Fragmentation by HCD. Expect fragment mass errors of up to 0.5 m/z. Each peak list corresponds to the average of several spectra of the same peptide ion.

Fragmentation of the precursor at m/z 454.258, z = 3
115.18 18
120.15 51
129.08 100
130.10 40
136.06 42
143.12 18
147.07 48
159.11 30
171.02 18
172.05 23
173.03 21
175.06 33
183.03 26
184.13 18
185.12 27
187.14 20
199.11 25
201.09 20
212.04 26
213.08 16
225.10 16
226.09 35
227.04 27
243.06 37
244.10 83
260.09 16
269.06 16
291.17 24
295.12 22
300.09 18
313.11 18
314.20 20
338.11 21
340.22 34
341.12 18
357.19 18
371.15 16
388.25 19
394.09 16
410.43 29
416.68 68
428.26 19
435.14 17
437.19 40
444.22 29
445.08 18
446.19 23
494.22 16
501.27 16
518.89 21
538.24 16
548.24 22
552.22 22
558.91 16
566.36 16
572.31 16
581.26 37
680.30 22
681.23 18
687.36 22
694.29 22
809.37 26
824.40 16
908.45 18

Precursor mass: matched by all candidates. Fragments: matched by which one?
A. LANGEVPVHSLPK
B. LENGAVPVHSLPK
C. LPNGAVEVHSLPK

C (LPNGAVEVHSLPK). b and y ion matches: 11 for A, 11 for B and 14 for C.

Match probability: 99%
Marked peaks: y1-H2O (129.08), y1 (147.07), y2-H2O (226.09), y2 (244.10), y5++ (291.17), y3 (357.19), y12+++ (416.68), b5-H2O (435.14), y4 (444.22), y10++ (518.89), b6 (552.22), y5 (581.26), y6 (680.30), y7 (809.37), y8 (908.45)